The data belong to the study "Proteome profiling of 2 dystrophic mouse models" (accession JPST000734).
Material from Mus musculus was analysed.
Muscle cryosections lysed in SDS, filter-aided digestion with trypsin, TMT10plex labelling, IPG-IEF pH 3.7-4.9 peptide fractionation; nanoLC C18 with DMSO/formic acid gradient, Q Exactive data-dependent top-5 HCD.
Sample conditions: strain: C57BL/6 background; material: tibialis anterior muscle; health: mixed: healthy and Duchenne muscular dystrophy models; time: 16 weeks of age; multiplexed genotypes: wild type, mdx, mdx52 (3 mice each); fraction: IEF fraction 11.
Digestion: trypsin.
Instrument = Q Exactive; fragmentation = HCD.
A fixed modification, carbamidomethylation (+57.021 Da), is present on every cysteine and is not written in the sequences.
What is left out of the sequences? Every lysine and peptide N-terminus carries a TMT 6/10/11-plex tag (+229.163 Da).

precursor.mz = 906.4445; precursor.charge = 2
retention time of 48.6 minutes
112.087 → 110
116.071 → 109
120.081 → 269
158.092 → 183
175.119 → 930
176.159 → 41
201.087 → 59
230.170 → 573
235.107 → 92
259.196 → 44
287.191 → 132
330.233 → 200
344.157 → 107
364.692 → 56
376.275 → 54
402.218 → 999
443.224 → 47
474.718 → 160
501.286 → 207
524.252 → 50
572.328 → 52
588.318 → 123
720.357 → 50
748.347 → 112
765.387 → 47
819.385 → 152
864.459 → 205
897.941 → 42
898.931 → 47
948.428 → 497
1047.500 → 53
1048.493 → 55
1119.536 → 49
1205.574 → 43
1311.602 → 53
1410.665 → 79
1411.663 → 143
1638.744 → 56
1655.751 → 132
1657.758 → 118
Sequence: GDVSCAEVASFVADR, 99%
Modified residues: only the fixed ones
Error: +1.2 ppm
Cleavages seen: 10 of 14
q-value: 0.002
Source protein: SAC3 domain-containing protein 1 (Sac3d1, A6H687)
Position in protein: 162-176
Measured neutral mass: 1810.874 Da
Order taken from the database: A9-S10, F11-D14
Interpreted peaks: 175.119 -> y1 +R, 765.387 -> y7, 864.459 -> y8 +V, 1311.602 -> y12, 1410.665 -> y13 +V, 287.191 -> b1 +G, 402.218 -> b2 +D, 501.286 -> b3 +V, 588.318 -> b4 +S, 748.347 -> b5 +C, 819.385 -> b6 +A, 948.428 -> b7 +E, 1047.500 -> b8 +V, 1205.574 -> b10 +AS, 158.092 -> y1-NH3, 344.157 -> y3-NH3, 443.224 -> y4-NH3, 259.196 -> a1, 720.357 -> a5, 201.087 -> internal-AE, 235.107 -> internal-SF, 112.087 -> R-NH3 immonium, 120.081 -> F immonium, 230.170 -> tag ion